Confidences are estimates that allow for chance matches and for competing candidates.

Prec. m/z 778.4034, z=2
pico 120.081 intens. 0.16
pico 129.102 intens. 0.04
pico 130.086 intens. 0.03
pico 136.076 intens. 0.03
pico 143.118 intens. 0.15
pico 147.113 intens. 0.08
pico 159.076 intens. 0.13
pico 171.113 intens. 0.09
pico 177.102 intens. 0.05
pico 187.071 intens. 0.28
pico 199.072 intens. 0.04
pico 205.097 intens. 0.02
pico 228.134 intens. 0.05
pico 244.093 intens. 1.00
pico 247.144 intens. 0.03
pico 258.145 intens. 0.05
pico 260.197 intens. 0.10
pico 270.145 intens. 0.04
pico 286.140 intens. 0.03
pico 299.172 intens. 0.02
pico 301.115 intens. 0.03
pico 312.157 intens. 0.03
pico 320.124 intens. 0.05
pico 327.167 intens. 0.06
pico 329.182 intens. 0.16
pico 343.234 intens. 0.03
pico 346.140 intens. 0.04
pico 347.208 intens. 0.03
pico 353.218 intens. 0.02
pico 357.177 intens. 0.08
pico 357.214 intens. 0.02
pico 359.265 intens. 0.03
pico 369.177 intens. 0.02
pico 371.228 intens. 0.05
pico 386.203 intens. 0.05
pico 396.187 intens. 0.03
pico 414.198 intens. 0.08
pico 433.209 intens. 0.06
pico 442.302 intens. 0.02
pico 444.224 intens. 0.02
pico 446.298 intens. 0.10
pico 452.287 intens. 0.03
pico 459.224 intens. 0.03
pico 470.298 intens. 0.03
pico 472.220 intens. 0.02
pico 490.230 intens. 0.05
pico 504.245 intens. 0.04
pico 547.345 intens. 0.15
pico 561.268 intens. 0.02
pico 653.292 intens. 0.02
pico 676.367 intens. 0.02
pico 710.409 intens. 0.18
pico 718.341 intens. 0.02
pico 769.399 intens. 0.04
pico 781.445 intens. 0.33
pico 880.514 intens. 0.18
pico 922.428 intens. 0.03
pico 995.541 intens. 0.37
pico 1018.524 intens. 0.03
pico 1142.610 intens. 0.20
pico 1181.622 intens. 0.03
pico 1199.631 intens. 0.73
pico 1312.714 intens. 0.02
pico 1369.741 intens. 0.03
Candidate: DAGLGFDVAYTSVLK
Confidence: almost certain, 99%
Lower-ranked matches: -
Modifications: none
Elemental formula: C71H110N16O23
Calculated monoisotopic mass: 1554.7930 Da
Mass error: -0.5 ppm
Intensity explained: 86%
Cleavages seen: 13 of 14
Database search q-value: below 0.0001
Taxon: Cupriavidus necator
Peak assignments: immonium F = 120.08, y(1)-H2O = 129.10, y(1)-NH3 = 130.09, immonium Y = 136.08, int(GL-CO) = 143.12, y(1) = 147.11, a(2) = 159.08, int(GL) = 171.11, int(GF-CO) = 177.10, b(2) = 187.07, int(GF) = 205.10, int(GLG) = 228.13, b(3) = 244.09, y(2) = 260.20, int(DVA) = 286.14, int(AGLG) = 299.17, int(GFD) = 320.12, a(4) = 329.18, b(4) = 357.18, y(3) = 359.27, a(5) = 386.20, b(5)-H2O = 396.19, b(5) = 414.20, int(LGFD) = 433.21, y(4) = 446.30, y(5) = 547.35, b(6) = 561.27, y(13)-H2O²⁺ = 676.37, y(6) = 710.41, p-H2O²⁺ = 769.40, y(7) = 781.45, y(8) = 880.51, y(9) = 995.54, y(10) = 1142.61, y(11)-H2O = 1181.62, y(11) = 1199.63, y(12) = 1312.71, y(13) = 1369.74

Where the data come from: Species sampled: Cupriavidus necator H16. Recorded for this sample: strain: H16 (DSM 428); genome: GCA_000009285.2; material: whole cells; setting: chemostat steady state; medium: minimal medium, ammonium limitation (fructose carbon source); dilution rate: 0.20 per hour. Digested with trypsin. Acquired on Q Exactive HF with HCD.